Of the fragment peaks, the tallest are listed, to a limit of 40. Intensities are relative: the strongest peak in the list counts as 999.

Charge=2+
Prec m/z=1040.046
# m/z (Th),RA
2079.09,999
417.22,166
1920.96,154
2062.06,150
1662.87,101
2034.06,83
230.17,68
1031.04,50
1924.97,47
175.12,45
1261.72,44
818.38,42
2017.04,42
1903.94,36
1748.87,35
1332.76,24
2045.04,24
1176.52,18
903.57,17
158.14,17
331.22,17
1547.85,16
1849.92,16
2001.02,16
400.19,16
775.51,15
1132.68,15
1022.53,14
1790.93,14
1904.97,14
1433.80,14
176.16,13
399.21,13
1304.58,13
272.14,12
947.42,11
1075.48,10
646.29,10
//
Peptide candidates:
- [TMT6plex]-TSK[TMT6plex]QTQEATNDQNR | 99%
Theoretical neutral mass: 2078.0758 Da; Bonds covered: 12 of 13; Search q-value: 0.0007; Protein: Cornulin (CRNN, Q9UBG3); Species: Homo sapiens; Measured neutral mass: 2078.077 Da; Order not shown by the fragments: S2-K3
Fragment matches: {"175.12": "y1", "230.17": "whole tag", "272.14": "y2-17", "331.22": "b1", "399.21": "y3-18", "400.19": "y3-17", "417.22": "y3", "646.29": "y5", "775.51": "b3", "818.38": "y7", "903.57": "b4", "947.42": "y8", "1031.04": "precursor-18^2+", "1075.48": "y9", "1132.68": "b6", "1176.52": "y10", "1261.72": "b7", "1304.58": "y11", "1332.76": "b8", "1433.80": "b9", "1547.85": "b10", "1662.87": "b11", "1748.87": "y13", "1790.93": "b12", "1904.97": "b13", "2079.09": "precursor"}

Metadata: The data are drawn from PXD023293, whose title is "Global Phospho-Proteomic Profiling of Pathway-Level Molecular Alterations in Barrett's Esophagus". Source organism: Homo sapiens. Biopsies lysed in 8 M urea, homogenized, reduced/alkylated, trypsin digested, TMT-11plex labelled and pooled; offline reverse-phase fractionation (discovery cohort); TiO2 phosphopeptide enrichment; Easy nLC 1200 nanoflow LC on Q Exactive HF-X, HCD; MaxQuant search. Sample conditions: material: esophageal biopsy; multiplexed: Barrett's esophagus, paired adjacent normal and non-Barrett's control biopsies. Enzyme used for proteolysis: trypsin. Which instrument? Q Exactive HF-X. Fragments with a clear isotope pattern were recalculated as singly charged ions.